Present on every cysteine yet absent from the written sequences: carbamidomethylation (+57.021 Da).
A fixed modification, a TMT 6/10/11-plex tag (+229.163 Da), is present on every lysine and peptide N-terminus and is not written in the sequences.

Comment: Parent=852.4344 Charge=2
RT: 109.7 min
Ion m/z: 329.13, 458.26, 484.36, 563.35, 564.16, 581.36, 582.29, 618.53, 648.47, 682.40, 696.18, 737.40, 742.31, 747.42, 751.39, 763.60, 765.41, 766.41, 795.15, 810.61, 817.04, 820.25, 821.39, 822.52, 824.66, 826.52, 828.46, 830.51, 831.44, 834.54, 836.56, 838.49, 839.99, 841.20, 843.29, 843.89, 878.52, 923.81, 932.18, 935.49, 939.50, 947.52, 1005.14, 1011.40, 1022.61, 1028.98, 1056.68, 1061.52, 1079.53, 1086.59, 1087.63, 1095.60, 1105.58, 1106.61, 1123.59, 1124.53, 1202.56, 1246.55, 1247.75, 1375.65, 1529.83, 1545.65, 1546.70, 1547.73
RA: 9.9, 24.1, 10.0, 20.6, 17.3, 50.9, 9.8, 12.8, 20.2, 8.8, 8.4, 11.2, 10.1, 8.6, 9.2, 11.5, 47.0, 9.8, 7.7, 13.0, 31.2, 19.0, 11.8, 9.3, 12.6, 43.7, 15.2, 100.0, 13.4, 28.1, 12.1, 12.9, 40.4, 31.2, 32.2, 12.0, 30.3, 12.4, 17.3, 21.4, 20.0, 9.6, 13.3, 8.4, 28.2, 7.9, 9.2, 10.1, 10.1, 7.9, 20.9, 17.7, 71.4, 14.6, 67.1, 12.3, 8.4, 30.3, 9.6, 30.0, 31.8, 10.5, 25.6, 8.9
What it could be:
* VECFIGSTPPPDR: 0.99
Chemical formula: C72[13C]4H119N18[15N]O23S | Theoretical neutral mass: 1702.8551 Da | Backbone bonds with an ion: 10 of 12 | Protein: Kin of IRRE-like protein 1 (KIRREL1, Q96J84) | Precursor neutral mass: 1702.854 Da
Assigned peaks:
329.13  b1
458.26  b2
484.36  y4
563.35  y5-H2O
581.36  y5
582.29  y5 isotope
682.40  y6
737.40  a4
747.42  b4-H2O
751.39  y7-H2O
765.41  b4
766.41  b4 isotope
826.52  y8
843.29  parent-H2O^2
878.52  b5
935.49  b6
939.50  y9
1022.61  b7
1086.59  y10
1095.60  a8
1105.58  b8-H2O
1106.61  b8-H2O isotope
1123.59  b8
1124.53  b8 isotope
1202.56  b9-H2O
1246.55  y11
1247.75  y11 isotope
1375.65  y12
1529.83  b12

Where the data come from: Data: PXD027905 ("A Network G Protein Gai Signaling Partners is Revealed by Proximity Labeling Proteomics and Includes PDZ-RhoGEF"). Sampled organism(s): Homo sapiens. For digestion, trypsin was used. The measurements used Orbitrap Fusion as the mass spectrometer and CID for fragmentation. Fragment masses are of low resolution, good to about 0.5 m/z.